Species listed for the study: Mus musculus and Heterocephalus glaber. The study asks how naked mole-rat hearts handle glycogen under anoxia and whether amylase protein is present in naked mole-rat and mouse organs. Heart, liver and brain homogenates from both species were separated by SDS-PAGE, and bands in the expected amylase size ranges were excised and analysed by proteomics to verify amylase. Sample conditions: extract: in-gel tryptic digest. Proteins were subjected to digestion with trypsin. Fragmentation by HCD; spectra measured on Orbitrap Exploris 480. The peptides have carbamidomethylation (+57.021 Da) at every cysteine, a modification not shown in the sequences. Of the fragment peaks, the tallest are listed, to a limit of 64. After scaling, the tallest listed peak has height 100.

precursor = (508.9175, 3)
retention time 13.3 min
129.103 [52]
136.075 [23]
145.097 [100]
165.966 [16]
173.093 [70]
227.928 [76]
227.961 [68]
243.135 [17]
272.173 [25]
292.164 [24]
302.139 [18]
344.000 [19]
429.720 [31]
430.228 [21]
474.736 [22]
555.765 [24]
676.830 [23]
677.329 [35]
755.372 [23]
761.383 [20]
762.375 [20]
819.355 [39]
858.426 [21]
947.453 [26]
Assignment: TAELYKGM[Oxidation]TEHTK
Certainty: high
Molecular formula: C65H105N17O23S
Theoretical neutral mass: 1523.7290 Da
Bond coverage: 5 of 12
Ion assignments: 129.103: y_1-H2O, 136.075: imm Y, 145.097: a_2, 173.093: b_2, 302.139: b_3, 555.765: y_9^2+, 676.830: y_11^2+, 677.329: y_11^2+ isotope, 755.372: y_7-CH4SO, 819.355: y_7, 947.453: y_8